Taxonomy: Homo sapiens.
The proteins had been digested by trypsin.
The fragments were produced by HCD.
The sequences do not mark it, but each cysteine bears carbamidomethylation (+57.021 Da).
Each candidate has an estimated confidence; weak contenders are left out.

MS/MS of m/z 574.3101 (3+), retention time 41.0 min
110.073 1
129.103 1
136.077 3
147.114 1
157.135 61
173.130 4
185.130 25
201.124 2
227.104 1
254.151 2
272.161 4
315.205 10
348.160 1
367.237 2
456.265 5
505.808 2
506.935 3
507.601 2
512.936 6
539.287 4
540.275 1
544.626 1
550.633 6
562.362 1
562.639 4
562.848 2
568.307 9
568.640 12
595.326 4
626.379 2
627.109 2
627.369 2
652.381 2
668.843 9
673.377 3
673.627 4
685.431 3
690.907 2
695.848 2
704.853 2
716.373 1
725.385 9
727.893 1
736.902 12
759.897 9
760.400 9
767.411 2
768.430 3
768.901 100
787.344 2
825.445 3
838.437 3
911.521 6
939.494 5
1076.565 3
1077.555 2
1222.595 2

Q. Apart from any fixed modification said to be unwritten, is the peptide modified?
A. Yes, the peptide bears oxidation on M5.

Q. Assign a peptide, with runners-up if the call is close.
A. ALSLM[+15.9949]LHTADISHPAK
Match probability: 0.99
Other possibilities: n/a

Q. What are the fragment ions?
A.
y_14++ 768.901
a_2 157.135
b_2 185.130
y_14-CH4SO++ 736.902
precursor-NH3+++ 568.640
y_3 315.205
y_14-H2O++ 13C 760.400
precursor-H2O+++ 568.307
y_13++ 725.385
y_12++ 668.843
y_14-H2O++ 759.897
y_14+++ 512.936
y_15+++ 550.633
y_9 939.494
b_3 272.161
y_11++ 595.326
y_10 1076.565
y_15++ 825.445
y_2-NH3 201.124
y_6 652.381
y_7 767.411
b_4-H2O 367.237
b_3-H2O 254.151
internal SLM[+15.9949] 348.160
y_1-H2O 129.103
imm(H) 110.073
y_13-H2O++ 716.373
y_1 147.114